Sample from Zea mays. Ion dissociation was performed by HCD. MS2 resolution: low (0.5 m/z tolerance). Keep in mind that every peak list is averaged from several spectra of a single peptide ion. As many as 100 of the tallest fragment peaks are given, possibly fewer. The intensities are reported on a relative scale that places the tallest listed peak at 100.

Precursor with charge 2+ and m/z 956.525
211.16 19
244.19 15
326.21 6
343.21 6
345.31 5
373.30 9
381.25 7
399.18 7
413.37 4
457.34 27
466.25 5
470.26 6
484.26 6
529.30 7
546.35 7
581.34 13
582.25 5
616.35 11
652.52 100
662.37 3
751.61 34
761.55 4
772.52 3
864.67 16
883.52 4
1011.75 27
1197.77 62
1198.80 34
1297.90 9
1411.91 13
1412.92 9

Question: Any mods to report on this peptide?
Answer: No, there is none to report.

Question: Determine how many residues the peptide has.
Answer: It has 18 residues.

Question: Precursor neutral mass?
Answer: The value is 1911.035 Da, the product of (m/z − 1.00728) and 2.

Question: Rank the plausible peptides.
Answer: SIGDQDVGEFIVPVPLVK (confidence 99%)

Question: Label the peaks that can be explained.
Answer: {"652.52": "y6+", "1197.77": "y11+", "751.61": "y7+", "1198.80": "y11+ isotope", "1011.75": "y9+", "864.67": "y8+", "1411.91": "y13+", "616.35": "b6+", "373.30": "b4+", "1412.92": "y13+ isotope", "484.26": "b5-NH3+", "345.31": "a4+", "883.52": "b9-H2O+", "761.55": "y14-H2O++", "772.52": "b8+"}

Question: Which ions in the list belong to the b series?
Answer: b4, b6 and b8.

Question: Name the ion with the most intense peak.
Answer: mz=652.52; ion=y6+; description=the last 6 residues (PVPLVK), charge 1+

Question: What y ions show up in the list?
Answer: y6, y7, y8, y9, y11 and y13.